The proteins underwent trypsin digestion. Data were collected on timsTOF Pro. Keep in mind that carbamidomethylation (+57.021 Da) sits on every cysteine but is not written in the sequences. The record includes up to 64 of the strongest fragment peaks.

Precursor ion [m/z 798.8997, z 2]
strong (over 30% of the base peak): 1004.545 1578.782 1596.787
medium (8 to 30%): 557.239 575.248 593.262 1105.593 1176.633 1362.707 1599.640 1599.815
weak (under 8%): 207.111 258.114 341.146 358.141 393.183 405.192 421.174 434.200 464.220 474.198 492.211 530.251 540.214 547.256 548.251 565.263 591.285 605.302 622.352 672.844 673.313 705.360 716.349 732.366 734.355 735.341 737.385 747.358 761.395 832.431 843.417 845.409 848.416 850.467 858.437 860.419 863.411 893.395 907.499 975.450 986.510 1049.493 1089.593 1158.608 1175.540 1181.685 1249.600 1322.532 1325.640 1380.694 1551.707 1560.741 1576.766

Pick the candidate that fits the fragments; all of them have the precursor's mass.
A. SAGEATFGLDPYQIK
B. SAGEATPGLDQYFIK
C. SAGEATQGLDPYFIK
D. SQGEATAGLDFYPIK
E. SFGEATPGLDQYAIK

Final answer: E, SFGEATPGLDQYAIK. The b and y ions that match come to 0 for A, 0 for B, 0 for C, 0 for D and 13 for E.

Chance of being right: 99%
Ion assignments: 622.35 y5 | 737.39 y6 | 850.47 y7 | 907.50 y8 | 1004.55 y9 | 1105.59 y10 | 1176.63 y11 | 1362.71 y13 | 421.17 b4 | 492.21 b5 | 593.26 b6 | 860.42 b9 | 975.45 b10 | 1158.61 y11-18 | 672.84 y13-18^2 | 474.20 b5-18 | 575.25 b6-18 | 207.11 a2 | 565.26 a6